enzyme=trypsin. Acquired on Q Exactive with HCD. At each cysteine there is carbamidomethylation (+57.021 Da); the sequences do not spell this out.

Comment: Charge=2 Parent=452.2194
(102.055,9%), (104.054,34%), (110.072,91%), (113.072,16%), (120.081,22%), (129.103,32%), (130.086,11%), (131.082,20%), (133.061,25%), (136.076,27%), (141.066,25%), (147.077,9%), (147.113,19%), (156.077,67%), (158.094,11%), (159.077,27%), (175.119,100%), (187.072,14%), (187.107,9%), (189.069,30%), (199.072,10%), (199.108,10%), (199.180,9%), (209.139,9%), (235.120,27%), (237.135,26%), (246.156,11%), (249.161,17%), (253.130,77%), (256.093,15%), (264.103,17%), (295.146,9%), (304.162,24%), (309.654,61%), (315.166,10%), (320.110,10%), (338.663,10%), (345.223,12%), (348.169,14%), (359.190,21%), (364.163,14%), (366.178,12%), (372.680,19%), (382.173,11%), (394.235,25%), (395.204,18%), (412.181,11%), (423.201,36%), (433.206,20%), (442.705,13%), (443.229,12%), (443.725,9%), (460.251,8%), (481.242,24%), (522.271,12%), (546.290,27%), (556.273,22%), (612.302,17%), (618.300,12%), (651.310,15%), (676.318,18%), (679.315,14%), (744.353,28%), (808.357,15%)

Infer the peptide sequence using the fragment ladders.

The neutral mass of the precursor (m/z 452.2194, 2+) is 902.424 Da.

y ions read from the C-terminal end; the starting point is water plus a proton (19.018):
y1 156.077: +137.059 = H
y2 253.130: +97.053 = P
y3 382.173: +129.043 = E
y4 481.242: +99.069 = V
y5 618.300: +137.058 = H
MH+ exceeds the last y ion by 285.13, corresponding to a gap that fits E + R, or V + W (order open)

The b ladder begins at 1.007 (a proton) and is read from the N-terminus:
b ion 187.072: +186.065 = a gap that fits W, or A + D, or E + G (order open)
b ion 423.201: +236.129 = a gap that fits H + V (order open)
b ion 522.271: +99.070 = V
b ion 651.310: +129.039 = E
Subtract the last b ion from the whole peptide (MH+, less water): 234.11 = a gap that fits A + Y, or F + S, or H + P (order open)

Between the cleavages of b 187.072 and y 618.300, by the precursor mass: 99.07 = V

That gives <gap 186.065>VHVEPH; these steps do not settle the rest.

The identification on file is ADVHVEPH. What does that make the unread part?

AD weighs 186.064, for the gap of 186.065.
The whole peptide comes to 902.425 Da, against 902.424 measured.

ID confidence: 0.99
Ions assigned: 102.055 is immonium E, 110.072 is immonium H, 156.077 is y_1, 159.077 is a_2, 187.072 is b_2, 235.120 is y_2-18, 253.130 is y_2, 309.654 is y_5^2, 348.169 is HVE-18 internal, 359.190 is y_6^2, 364.163 is y_3-18, 366.178 is HVE internal, 382.173 is y_3, 395.204 is a_4, 423.201 is b_4, 481.242 is y_4, 522.271 is b_5, 618.300 is y_5, 651.310 is b_6